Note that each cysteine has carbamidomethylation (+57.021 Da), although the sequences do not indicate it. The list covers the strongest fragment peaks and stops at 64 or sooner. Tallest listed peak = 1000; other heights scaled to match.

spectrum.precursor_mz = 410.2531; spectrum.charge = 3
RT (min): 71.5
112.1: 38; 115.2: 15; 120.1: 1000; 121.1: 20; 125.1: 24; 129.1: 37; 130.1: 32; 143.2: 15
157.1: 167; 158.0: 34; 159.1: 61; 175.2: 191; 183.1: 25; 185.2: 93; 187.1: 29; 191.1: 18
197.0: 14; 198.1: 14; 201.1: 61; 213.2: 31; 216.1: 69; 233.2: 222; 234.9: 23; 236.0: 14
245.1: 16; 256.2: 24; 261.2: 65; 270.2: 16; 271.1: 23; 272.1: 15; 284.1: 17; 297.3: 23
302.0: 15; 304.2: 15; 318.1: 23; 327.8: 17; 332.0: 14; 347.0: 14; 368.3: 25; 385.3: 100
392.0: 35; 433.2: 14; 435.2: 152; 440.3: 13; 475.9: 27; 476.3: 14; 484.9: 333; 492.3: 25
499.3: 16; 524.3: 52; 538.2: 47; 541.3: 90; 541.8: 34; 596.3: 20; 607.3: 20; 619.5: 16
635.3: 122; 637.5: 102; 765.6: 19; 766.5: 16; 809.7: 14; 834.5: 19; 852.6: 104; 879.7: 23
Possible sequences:
  FLVSQIRPLR | 99%
Error: -6.3 ppm
Share of listed intensity explained: 67%
Bond coverage: 5 of 9
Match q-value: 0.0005
From protein: Brix domain-containing protein (AB1Y20_020202, A0AB34JWQ9)
Protein positions: 124-133
Neutral mass: 1227.737 Da
Identified fragments:
* 120.1 = imm F
* 484.9 = y8++
* 233.2 = a2
* 175.2 = y1
* 157.1 = y1-H2O
* 435.2 = y7++
* 852.6 = y7-NH3
* 637.5 = y5-NH3
* 385.3 = y3
* 541.3 = y4 or y9++
* 261.2 = b2
* 524.3 = y4-NH3
* 392.0 = y6++
* 475.9 = y8-H2O++
* 368.3 = y3-NH3

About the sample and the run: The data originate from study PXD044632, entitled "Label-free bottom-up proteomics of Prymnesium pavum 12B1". This sample is of Prymnesium parvum origin. Sample conditions: strain: 12B1; material: lyophilized cell pellet; extract: tryptic peptides (urea/SDS lysate). Enzyme: trypsin. Instrument: Orbitrap Fusion; fragmentation: HCD. Fragments were measured at unit resolution, so match them within 0.5 m/z.